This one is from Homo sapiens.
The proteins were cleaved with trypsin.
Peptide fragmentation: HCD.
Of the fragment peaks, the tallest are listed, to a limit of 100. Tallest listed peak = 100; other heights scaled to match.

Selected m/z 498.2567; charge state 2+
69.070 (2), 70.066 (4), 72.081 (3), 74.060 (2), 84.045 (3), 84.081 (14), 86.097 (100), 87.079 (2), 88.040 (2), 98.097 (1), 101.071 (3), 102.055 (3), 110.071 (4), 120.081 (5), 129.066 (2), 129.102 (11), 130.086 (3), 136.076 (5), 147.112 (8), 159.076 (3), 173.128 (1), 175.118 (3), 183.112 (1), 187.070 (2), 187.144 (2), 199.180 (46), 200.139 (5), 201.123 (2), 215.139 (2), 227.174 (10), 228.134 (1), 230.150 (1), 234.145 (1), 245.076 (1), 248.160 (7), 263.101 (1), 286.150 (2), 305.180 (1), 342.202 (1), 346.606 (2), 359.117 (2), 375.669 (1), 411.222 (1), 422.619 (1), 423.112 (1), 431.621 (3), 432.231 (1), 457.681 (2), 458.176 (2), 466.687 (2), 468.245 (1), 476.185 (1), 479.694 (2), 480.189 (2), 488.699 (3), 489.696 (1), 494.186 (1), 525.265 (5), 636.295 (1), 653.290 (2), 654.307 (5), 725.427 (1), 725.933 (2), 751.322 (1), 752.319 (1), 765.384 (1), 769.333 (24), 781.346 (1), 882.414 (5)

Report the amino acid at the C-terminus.
Lysine, symbol K.

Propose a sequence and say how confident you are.
IIDEGGYTK, secure

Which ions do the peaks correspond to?
74.060: immonium T
84.045: immonium E-H2O
84.081: immonium K-NH3
86.097: immonium L/I
88.040: immonium D
102.055: immonium E
129.102: y1-H2O
130.086: y1-NH3
136.076: immonium Y
147.112: y1
159.076: internal EG-CO
187.070: internal EG
199.180: a2
227.174: b2
230.150: y2-H2O
245.076: internal DE
248.160: y2
342.202: b3
359.117: internal DEGG
411.222: y3
468.245: y4
525.265: y5
636.295: y6-H2O
654.307: y6
751.322: y7-H2O
769.333: y7
882.414: y8